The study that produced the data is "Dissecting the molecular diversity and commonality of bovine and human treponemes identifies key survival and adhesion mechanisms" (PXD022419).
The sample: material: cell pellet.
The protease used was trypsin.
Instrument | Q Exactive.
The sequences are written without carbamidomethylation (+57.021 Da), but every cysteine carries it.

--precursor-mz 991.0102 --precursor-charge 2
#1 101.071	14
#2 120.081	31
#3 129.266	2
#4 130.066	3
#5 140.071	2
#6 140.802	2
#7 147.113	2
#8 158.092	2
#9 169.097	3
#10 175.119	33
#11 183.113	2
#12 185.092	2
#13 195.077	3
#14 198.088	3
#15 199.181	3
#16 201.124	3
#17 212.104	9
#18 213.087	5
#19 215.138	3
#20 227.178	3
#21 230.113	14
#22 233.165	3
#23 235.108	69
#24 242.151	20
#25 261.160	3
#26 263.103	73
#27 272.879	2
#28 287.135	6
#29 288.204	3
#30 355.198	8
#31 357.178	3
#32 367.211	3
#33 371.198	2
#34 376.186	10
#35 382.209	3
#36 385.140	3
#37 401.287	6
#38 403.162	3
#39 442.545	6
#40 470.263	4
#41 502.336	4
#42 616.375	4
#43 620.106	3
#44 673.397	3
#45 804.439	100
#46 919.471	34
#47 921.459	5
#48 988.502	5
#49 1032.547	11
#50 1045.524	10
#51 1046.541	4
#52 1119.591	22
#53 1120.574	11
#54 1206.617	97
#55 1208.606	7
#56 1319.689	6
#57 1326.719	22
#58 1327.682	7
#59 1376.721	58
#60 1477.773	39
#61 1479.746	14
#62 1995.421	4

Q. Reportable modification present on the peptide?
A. No.

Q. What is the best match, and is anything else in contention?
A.
* DFIQTGISSIDGMNTLIR, 99%

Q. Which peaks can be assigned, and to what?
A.
175.119	y1
288.204	y2
401.287	y3
502.336	y4
616.375	y5
804.439	y7
919.471	y8
1032.547	y9
1119.591	y10
1206.617	y11
1319.689	y12
1376.721	y13
1477.773	y14
263.103	b2
376.186	b3
158.092	y1-NH3
1045.524	b10-NH3
235.108	a2
183.113	int. IS-H2O
199.181	int. LI-CO
201.124	int. IS
212.104	int. QT-H2O
215.138	int. TL
227.178	int. LI
230.113	int. QT
233.165	int. FI-CO
242.151	int. IQ
261.160	int. FI
287.135	int. QTG
101.071	immonium Q
120.081	immonium F

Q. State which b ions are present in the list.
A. b2 and b3.

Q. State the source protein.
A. V-type ATP synthase beta chain (atpB, A0A0B7GQB5, Treponema phagedenis), residues 127 to 144 (other genes whose proteins hold it: 1).

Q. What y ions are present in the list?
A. y1, y2, y3, y4, y5, y7, y8, y9, y10, y11, y12, y13 and y14.

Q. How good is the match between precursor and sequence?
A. The expected m/z is 991.0066, making the error +3.6 ppm.